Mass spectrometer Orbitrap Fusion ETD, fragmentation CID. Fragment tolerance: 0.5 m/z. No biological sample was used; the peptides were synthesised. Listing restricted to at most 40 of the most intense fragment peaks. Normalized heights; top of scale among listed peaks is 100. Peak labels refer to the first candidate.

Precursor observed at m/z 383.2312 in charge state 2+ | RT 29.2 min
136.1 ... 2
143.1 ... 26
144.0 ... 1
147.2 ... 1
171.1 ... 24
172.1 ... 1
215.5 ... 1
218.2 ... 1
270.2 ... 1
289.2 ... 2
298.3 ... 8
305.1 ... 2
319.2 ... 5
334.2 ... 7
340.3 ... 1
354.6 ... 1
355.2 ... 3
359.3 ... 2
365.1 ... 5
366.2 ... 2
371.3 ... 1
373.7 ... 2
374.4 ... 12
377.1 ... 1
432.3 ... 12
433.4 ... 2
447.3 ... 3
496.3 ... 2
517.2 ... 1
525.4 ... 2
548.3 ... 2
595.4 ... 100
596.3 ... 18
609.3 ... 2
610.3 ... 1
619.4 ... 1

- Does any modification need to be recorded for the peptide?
  The answer is no.

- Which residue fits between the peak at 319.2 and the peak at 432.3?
  Gap: 113.1 | Match: leucine or isoleucine (L/I) | Residue mass: 113.1

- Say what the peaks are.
  m/z 136.1: Y immonium
m/z 143.1: a2+
m/z 171.1: b2+
m/z 289.2: y5-H2O++
m/z 298.3: y5++
m/z 319.2: y3+
m/z 334.2: b3+
m/z 374.4: parent-H2O++
m/z 432.3: y4+
m/z 433.4: y4+ isotope
m/z 447.3: b4+
m/z 595.4: y5+
m/z 596.3: y5+ isotope

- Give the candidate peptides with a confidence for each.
  1. GLYLTAK, 0.99

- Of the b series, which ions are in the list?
  b2, b3 and b4.

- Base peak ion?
  The ion y5+ gives the peak at m/z 595.4; it corresponds to the last 5 residues (YLTAK), charge 1+.